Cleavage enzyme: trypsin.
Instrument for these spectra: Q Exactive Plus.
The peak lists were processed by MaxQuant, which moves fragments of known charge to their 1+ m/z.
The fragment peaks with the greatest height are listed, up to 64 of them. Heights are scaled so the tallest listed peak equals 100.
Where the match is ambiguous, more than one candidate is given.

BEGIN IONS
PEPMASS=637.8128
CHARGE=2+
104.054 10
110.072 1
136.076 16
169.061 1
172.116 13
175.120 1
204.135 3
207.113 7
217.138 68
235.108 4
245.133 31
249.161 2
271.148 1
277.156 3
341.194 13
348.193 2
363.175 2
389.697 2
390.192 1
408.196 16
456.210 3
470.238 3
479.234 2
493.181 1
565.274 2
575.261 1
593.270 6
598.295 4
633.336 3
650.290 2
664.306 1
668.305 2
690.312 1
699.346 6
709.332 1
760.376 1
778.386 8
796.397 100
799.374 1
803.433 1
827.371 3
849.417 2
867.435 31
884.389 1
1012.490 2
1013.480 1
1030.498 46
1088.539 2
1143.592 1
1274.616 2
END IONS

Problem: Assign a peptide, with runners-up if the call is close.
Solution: MIYAPTQEHGK
Match confidence: 0.99

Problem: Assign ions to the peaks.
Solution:
- y7+, 796.397
- a2+, 217.138
- y9+, 1030.498
- b2+, 245.133
- y8+, 867.435
- b3+, 408.196
- imm(Y), 136.076
- y3+, 341.194
- imm(M), 104.054
- y7-H2O+, 778.386
- YA-CO internal, 207.113
- y6+, 699.346
- PTQEH internal, 593.270
- YA internal, 235.108
- y5+, 598.295
- y4+, 470.238
- PTQE internal, 456.210
- IY internal, 277.156
- y2+, 204.135
- b4+, 479.234
- IYA internal, 348.193
- y7-H2O++, 389.697
- y8-H2O+, 849.417
- IY-CO internal, 249.161
- precursor+, 1274.616
- PTQEHG internal, 650.290
- y9-H2O+, 1012.490
- y10+, 1143.592
- y9-NH3+, 1013.480
- imm(H), 110.072

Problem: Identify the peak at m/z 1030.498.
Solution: m/z 1030.498 is assigned as y9+, that is, the last 9 residues (YAPTQEHGK), charge 1+.

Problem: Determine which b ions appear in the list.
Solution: b2, b3 and b4.